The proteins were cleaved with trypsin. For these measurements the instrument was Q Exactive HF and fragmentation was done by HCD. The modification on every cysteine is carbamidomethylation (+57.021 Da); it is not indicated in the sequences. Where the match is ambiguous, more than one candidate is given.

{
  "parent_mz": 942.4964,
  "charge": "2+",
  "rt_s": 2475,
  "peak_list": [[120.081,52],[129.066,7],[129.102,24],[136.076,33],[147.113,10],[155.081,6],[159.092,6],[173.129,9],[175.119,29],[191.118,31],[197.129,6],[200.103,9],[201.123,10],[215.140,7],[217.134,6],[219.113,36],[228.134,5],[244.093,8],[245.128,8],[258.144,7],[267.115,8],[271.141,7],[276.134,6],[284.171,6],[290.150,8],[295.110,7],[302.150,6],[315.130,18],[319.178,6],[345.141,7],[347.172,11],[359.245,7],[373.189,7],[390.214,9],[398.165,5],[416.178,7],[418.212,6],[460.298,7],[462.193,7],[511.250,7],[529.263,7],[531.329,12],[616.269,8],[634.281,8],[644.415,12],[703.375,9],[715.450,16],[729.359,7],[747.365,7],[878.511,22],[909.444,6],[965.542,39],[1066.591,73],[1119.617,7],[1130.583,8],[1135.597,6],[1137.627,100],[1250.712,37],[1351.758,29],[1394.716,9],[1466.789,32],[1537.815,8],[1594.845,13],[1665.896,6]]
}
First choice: AFAGADTLATSYAIATAIR (0.50); else AFAGADTLATSYALATAIR (0.50)
The sequence fits with Ile and with Leu.
Neutral mass: 1882.978 Da
Fragment matches, assuming the first: 175.119 y1, 359.245 y3, 531.329 y5, 644.415 y6, 715.450 y7, 878.511 y8, 965.542 y9, 1066.591 y10, 1137.627 y11, 1250.712 y12, 1351.758 y13, 1466.789 y14, 1537.815 y15, 1594.845 y16, 1665.896 y17, 219.113 b2, 290.150 b3, 347.172 b4, 418.212 b5, 634.281 b7, 747.365 b8, 1119.617 y11-H2O, 616.269 b7-H2O, 729.359 b8-H2O, 191.118 a2, 319.178 a4, 390.214 a5, 129.066 int. AG, 197.129 int. TL-H2O, 200.103 int. AGA, 215.140 int. TL, 244.093 int. GAD, 276.134 int. FAG, 315.130 int. AGAD, 345.141 int. GADT, 120.081 Imm-F, 136.076 Imm-Y